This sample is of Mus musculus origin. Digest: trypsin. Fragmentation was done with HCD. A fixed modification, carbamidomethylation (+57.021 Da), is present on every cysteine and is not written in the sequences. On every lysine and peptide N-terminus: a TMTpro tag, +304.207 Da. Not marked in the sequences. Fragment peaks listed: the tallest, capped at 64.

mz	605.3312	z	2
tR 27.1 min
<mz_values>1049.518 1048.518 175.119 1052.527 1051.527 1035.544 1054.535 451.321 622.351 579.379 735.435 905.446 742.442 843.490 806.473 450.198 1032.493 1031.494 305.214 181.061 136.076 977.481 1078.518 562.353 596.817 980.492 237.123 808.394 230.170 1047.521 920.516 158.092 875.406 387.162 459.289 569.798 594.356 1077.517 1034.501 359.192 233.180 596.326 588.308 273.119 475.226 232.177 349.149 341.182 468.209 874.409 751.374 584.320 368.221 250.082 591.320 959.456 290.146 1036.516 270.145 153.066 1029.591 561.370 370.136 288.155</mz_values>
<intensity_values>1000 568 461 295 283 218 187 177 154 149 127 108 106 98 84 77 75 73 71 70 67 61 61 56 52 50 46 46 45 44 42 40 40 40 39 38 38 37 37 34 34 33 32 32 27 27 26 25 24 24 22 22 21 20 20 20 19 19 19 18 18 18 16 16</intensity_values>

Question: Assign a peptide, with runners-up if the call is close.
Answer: {"PGYLANDR": "99%"}

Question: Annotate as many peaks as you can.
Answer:
y1 175.119
y2 290.146
y4 475.226
y5 588.308
y6 751.374
y7 808.394
b2 459.289
b3 622.351
b4 735.435
b5 806.473
b6 920.516
b7 1035.544
y1-NH3 158.092
y2-NH3 273.119
y3-NH3 387.162
a3 594.356
precursor-H2O^2 596.326
precursor-NH3^2 596.817
imm(Y) 136.076
whole tag 305.214